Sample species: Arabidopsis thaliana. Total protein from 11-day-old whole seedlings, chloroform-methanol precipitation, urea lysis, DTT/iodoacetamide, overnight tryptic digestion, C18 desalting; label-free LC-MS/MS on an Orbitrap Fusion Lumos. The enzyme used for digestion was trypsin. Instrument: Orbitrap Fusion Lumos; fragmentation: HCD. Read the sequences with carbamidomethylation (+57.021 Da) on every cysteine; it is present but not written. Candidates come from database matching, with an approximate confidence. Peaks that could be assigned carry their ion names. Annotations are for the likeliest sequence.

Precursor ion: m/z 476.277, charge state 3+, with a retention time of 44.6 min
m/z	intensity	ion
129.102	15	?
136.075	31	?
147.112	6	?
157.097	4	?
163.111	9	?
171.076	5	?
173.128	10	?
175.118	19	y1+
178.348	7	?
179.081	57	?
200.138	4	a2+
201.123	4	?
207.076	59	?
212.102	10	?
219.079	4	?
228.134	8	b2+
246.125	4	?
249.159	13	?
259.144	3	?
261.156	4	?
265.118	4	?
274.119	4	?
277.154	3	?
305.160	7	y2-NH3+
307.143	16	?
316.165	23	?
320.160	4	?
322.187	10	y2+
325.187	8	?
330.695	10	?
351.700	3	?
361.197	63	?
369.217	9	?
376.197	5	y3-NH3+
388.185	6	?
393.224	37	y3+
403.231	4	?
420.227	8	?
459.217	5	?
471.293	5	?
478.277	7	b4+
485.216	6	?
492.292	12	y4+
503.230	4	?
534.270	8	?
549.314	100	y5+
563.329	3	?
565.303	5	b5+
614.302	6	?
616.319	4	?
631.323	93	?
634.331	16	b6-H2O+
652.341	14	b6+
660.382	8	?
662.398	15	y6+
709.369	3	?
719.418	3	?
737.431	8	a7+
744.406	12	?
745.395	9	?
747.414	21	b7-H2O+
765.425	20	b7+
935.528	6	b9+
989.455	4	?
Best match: LNIHSSLIGVAFR
Confidence in the match: firm, 99%
Could also be: none
Formula: C65H107N19O17 | Theoretical neutral mass: 1425.8092 Da | Intensity explained: 35% | Bond coverage: 10 of 12 | Residues the ladder does not order: L1-N2, I3-H4